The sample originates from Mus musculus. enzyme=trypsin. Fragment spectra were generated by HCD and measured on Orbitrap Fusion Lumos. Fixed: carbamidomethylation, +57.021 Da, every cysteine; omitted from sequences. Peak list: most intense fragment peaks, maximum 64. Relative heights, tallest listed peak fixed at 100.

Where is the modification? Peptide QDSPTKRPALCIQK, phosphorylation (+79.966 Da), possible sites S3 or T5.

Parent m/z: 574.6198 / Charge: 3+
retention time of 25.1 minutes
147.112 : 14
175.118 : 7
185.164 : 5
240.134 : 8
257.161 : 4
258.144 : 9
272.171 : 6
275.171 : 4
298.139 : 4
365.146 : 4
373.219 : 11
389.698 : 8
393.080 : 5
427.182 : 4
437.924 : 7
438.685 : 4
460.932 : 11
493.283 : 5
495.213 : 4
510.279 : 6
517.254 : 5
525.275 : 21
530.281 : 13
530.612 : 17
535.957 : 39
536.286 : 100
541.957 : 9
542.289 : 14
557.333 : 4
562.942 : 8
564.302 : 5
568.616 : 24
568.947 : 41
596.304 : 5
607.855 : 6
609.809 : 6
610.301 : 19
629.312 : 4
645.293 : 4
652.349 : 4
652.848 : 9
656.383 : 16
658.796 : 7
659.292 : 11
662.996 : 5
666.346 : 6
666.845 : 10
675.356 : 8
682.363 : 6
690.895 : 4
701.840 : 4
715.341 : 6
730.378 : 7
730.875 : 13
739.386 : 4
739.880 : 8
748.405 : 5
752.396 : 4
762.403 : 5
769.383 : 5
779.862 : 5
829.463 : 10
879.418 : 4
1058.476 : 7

S3, not T5, is consistent with y10 2+ at 607.855 and y11 2+ at 656.383. Site = S3; peptide = QDS(+79.97)PTKRPALCIQK.

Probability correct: 99%
Peak labels:
147.112 y1
257.161 y2-H2O
258.144 y2-NH3
275.171 y2
393.080 b3-H2O
437.924 y11 3+
438.685 b7-NH3 2+
493.283 y8 2+
541.957 parent-H3PO4 3+
542.289 parent-H3PO4 3+ isotope
557.333 y9 2+
568.616 parent-H2O 3+
568.947 parent-NH3 3+
607.855 y10 2+
656.383 y11 2+
658.796 b11-H2O 2+
659.292 b11-NH3 2+
675.356 b12-H3PO4 2+
690.895 y12-H3PO4 2+
715.341 b12-H2O 2+
730.875 y12-H2O 2+
739.386 b13-H3PO4 2+
739.880 y12 2+
748.405 y13-H3PO4 2+
779.862 b13-NH3 2+
829.463 y7